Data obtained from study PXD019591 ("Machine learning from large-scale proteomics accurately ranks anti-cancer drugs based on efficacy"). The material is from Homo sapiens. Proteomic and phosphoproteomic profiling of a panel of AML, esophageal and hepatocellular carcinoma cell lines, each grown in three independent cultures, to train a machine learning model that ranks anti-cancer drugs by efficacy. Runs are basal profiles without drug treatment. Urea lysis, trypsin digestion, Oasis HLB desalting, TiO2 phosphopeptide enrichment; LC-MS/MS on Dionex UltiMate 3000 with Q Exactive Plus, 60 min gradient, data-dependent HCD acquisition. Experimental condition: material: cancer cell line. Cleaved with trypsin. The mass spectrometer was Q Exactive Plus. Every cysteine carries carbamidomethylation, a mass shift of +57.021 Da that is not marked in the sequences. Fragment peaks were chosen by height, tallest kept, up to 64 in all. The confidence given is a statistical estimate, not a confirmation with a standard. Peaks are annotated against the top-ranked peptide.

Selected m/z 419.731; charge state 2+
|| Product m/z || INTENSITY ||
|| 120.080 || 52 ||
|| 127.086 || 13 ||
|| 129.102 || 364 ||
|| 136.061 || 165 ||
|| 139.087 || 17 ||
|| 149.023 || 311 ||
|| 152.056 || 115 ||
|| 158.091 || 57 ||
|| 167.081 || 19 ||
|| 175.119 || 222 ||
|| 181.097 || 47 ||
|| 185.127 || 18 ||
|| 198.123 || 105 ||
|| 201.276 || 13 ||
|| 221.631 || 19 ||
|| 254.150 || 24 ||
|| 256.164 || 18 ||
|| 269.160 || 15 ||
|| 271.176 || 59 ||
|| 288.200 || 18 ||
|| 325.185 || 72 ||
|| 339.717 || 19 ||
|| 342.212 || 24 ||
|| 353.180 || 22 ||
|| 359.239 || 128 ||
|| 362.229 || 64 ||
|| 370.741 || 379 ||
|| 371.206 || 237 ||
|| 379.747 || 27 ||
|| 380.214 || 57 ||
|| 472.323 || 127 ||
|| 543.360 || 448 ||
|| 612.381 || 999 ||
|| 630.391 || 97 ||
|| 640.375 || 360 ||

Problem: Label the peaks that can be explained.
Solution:
y1 +R	175.12
y2 +L	288.20
y3 +A	359.24
y4 +L	472.32
y5 +A	543.36
y1-NH3	158.09
y2-NH3	271.18
y3-NH3	342.21
y6-H3PO4	612.38
b2-H3PO4	198.12
b3-H3PO4	269.16
parent-H3PO4 2+	370.74
AL internal	185.13
ALA internal	256.16

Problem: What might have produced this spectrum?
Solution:
  KS[Phospho]ALALR | 0.99

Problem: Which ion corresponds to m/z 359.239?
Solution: Peak m/z 359.239 -> y3: the last 3 residues (ALR), charge 1+.

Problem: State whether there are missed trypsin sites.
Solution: 1, namely after K1.

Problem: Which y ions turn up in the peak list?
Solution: y1, y2, y3, y4 and y5.

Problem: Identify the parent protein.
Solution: PALM2-AKAP2 fusion protein (PALM2AKAP2, Q9Y2D5), residues 1082 to 1088.